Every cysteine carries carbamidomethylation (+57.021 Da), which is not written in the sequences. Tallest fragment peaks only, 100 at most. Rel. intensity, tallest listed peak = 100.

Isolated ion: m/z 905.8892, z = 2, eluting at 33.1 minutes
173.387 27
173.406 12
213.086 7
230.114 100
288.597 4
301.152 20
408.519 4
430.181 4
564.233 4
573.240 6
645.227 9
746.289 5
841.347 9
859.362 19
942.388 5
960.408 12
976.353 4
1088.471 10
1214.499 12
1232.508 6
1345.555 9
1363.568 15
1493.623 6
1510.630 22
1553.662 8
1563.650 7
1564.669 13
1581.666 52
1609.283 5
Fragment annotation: 230.114 = y2 +PN | 301.152 = y3 +A | 645.227 = b5 | 859.362 = b7 +TL | 960.408 = b8 +T | 1088.471 = b9 +Q | 573.240 = b10^2+ +G | 1232.508 = b11 +S | 1363.568 = b12 +M | 1510.630 = b13 +F | 1581.666 = b14 +A | 213.086 = y2-17 | 841.347 = b7-18 | 942.388 = b8-18 | 1214.499 = b11-18 | 1345.555 = b12-18 | 1563.650 = b14-18 | 1553.662 = a14
Best match: HDDYNTLTQGSMFAPN (confident)
PTMs: none | Calculated monoisotopic mass: 1809.7628 Da | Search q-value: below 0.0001 | Taxon: Ferrimicrobium acidiphilum | Measured neutral mass: 1809.764 Da

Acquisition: Species: Ferrimicrobium acidiphilum DSM 19497. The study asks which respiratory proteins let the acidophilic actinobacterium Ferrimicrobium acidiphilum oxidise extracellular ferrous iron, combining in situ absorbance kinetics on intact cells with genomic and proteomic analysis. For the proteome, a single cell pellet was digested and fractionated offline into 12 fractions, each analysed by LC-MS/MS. Proteolysis: trypsin. MS2 spectra: HCD, acquired on Orbitrap Fusion.